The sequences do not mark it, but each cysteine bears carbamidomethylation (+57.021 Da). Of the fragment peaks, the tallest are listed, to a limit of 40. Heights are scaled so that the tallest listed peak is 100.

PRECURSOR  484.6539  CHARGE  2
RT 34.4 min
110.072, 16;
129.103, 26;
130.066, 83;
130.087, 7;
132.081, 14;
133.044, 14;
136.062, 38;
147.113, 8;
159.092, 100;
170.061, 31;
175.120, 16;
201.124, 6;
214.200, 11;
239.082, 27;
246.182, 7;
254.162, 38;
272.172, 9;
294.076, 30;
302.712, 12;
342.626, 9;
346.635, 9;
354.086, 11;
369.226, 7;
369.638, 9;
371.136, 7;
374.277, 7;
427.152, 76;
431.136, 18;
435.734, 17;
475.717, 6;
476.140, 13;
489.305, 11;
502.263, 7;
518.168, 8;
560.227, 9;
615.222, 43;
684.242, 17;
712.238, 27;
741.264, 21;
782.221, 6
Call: WS(ph)PSHCD - 0.99
Mods: phosphorylation on S2
Monoisotopic mass: 967.2895 Da
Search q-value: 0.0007
Protein match: BTB/POZ domain-containing protein KCTD16 (KCTD16, Q68DU8)
Protein positions: 283-289
Species: Homo sapiens
Peptide ends: one end was not made by the enzyme
Fragment annotation:
110.072  imm H
133.044  imm C(cam)
159.092  imm W
294.076  y2
342.626  y6-98^2
354.086  b2
431.136  y3
476.140  precursor-17^2
518.168  y4
615.222  y5
684.242  y6-98
782.221  y6

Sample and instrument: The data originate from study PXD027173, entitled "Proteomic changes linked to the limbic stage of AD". Origin (species): Homo sapiens. Recorded for this sample: material: brain tissue, perirhinal cortex; clinical group: Alzheimer's disease (Braak stage III-IV); extract: Fe(III)-IMAC phosphopeptide enrichment. Digestion of the proteins employed trypsin. The fragmentation method was HCD, and the measurements were made on Q Exactive HF.